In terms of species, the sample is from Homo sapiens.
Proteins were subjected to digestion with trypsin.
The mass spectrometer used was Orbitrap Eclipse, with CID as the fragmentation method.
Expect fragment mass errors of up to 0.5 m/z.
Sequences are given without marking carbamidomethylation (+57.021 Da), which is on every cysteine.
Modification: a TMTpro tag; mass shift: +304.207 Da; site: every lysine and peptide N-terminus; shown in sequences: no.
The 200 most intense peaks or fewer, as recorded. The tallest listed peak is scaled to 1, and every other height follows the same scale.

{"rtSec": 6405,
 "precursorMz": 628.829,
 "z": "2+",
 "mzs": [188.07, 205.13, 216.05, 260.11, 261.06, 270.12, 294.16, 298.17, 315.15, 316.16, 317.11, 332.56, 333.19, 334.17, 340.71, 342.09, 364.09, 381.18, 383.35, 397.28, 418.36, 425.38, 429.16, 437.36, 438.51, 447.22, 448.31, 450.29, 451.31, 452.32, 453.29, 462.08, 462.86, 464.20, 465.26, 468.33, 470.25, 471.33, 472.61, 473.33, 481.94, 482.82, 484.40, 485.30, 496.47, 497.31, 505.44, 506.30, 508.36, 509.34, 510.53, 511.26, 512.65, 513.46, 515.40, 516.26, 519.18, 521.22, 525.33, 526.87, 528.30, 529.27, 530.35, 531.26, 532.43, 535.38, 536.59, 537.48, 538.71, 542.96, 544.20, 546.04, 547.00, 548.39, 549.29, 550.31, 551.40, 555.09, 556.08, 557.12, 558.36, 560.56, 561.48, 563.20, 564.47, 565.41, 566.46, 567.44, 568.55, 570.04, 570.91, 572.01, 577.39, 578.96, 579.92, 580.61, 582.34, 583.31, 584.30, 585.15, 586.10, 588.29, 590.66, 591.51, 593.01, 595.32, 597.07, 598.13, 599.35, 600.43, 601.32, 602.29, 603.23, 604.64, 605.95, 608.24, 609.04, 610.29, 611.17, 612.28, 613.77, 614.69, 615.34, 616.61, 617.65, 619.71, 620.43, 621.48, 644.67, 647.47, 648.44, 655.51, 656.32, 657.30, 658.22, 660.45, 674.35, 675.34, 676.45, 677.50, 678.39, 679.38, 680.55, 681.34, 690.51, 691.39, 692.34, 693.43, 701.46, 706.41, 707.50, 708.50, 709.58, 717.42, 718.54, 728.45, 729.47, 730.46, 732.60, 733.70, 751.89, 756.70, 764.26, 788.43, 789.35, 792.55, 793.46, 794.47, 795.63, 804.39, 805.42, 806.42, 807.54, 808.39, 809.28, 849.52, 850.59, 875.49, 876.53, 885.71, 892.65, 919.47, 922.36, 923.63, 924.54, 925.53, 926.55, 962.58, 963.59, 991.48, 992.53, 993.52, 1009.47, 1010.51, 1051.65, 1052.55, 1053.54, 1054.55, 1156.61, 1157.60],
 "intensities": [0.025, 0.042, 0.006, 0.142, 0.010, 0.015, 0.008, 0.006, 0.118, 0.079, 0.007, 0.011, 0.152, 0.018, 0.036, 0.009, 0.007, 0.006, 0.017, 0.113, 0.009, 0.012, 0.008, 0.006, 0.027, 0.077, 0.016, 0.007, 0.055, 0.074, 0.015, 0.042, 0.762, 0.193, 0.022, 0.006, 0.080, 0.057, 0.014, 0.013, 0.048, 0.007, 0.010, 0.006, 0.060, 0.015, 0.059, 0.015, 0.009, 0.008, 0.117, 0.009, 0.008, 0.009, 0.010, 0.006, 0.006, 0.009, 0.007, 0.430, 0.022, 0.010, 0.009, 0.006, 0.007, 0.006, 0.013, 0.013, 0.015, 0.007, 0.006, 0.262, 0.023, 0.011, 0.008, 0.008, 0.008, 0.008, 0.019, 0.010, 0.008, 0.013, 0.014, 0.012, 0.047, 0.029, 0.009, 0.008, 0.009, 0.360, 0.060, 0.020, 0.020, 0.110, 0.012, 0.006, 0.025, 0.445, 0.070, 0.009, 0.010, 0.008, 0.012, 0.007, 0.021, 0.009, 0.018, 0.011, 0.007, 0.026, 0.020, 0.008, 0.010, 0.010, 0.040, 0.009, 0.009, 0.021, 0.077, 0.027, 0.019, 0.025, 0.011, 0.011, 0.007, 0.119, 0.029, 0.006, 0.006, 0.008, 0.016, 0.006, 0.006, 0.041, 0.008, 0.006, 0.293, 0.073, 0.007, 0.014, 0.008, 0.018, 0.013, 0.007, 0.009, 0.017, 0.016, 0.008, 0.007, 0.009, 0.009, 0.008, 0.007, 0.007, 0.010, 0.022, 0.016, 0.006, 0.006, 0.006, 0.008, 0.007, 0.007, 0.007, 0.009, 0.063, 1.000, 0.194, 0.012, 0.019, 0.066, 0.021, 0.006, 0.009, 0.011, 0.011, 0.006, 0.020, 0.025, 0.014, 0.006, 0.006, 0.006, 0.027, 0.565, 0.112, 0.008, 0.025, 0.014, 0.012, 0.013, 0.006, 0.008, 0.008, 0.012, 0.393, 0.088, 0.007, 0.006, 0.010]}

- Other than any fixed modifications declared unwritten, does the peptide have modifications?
  None.

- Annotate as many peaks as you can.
  205.13 y1 | 333.19 y2 | 464.20 y3 | 577.39 y4 | 674.35 y5 | 805.42 y6 | 452.32 b1 | 583.31 b2 | 793.46 b4 | 924.54 b5 | 1052.55 b6 | 188.07 y1-NH3 | 315.15 y2-H2O | 447.22 y3-NH3 | 657.30 y5-NH3 | 619.71 p-H2O^2 | 448.31 y3-NH3 M+1 | 453.29 b1 M+1 | 465.26 y3 M+1 | 584.30 b2 M+1 | 658.22 y5-NH3 M+1 | 675.34 y5 M+1 | 794.47 b4 M+1 | 806.42 y6 M+1 | 925.53 b5 M+1 | 1053.54 b6 M+1

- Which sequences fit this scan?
  FMPIMQW (high)